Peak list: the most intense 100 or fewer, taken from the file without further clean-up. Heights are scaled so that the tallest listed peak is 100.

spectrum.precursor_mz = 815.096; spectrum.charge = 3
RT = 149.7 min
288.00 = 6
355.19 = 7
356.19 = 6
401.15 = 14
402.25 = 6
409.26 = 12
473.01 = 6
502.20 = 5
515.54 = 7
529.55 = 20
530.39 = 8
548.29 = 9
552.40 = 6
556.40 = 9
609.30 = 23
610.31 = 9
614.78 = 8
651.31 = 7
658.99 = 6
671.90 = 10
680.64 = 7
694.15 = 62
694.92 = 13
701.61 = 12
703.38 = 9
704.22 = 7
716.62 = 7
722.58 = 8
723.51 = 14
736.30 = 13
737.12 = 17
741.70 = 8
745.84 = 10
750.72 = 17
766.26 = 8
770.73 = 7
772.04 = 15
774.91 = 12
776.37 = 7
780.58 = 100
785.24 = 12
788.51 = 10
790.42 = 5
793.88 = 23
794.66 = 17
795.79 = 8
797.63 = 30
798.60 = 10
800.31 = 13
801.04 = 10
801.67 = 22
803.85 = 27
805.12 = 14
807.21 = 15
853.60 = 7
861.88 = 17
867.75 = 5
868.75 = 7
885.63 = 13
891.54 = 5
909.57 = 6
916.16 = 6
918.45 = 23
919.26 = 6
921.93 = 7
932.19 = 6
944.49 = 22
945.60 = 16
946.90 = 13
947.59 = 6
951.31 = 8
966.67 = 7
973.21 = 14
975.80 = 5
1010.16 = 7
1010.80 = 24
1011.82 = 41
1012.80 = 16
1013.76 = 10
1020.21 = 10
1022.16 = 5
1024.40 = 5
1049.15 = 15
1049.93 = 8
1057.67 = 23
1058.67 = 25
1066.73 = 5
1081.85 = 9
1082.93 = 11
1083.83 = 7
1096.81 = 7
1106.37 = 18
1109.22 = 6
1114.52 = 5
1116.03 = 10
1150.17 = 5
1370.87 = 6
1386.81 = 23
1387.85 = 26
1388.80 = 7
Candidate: ARAAADFLQIPLYQYLGGFNSK
Confidence in the match: probable, 90%
Also possible: none
Formula: C114H171N29O31 | Species: Bacillus subtilis | Neutral mass: 2442.266 Da | Specificity: one end was not made by the enzyme
Fragment annotation:
- y12++, 694.15
- b10+, 1057.67
- b16++, 918.45
- y6+, 609.30
- y12+, 1386.81
- b9+ or y16++, 944.49
- b10++, 529.55
- y13++, 750.72
- b15++ or y15-H2O++, 861.88
- y8+, 885.63
- b17++, 946.90
- a8+, 788.51
- b6+, 556.40
- y6+ iso1, 610.31
- b7+, 703.38
- y7+, 722.58
- y5+, 552.40
- b9++, 473.01

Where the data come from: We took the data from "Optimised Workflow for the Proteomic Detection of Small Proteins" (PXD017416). The sample derives from Bacillus subtilis subsp. subtilis str. 168. Sample details: strain: 168 trp+; material: cells; extract: Lys-C digest; method: LTQ Orbitrap Elite, CID. Fragment ions were generated by CID. MS2 resolution: low (0.5 m/z tolerance).